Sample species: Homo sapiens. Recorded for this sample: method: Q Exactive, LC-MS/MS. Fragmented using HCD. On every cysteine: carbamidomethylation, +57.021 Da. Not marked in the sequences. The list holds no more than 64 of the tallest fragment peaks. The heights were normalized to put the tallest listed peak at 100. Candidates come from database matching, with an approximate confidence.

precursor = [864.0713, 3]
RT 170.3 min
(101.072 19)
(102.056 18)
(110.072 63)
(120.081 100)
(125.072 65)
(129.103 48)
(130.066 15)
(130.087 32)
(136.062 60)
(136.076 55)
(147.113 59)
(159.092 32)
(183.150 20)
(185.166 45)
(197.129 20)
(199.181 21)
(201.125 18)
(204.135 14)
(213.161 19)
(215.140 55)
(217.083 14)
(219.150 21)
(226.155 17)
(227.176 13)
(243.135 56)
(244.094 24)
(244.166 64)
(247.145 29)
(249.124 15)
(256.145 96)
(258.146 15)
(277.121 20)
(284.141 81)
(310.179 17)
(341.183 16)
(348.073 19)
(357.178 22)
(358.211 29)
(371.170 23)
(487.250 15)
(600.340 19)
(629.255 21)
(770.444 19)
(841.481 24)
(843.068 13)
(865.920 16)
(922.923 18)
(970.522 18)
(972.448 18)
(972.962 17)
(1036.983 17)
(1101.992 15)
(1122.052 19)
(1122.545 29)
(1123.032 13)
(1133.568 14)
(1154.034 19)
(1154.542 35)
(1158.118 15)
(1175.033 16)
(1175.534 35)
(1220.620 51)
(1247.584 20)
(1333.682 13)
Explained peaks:
ion	m/z
y1	147.113
y2	244.166
y3	358.211
y4	487.250
y5	600.340
y7	770.444
y8	841.481
y9	970.522
y10	1133.568
y11	1220.620
y12	1333.682
y20^2	1154.034
b2	284.141
b3	371.170
b10^2	629.255
y1-18	129.103
y1-17	130.087
y2-18	226.155
y3-17	341.183
y19-17^2	1101.992
a2	256.145
IL-28 internal	199.181
IS internal	201.125
LE-28 internal	215.140
IL internal	227.176
LE internal	243.135
EN internal	244.094
ENL internal	357.178
imm E	102.056
imm H	110.072
imm Y	136.076
imm W	159.092
y20^2 isotope	1154.542
Peptide: PWSMDENLM[Oxidation]HISYEAGILENPK (confidence 55%); PWSM[Oxidation]DENLMHISYEAGILENPK (confidence 45%)
The site of the modification is ambiguous.
Protein: Argininosuccinate synthase (ASS1, P00966); Location: 178-199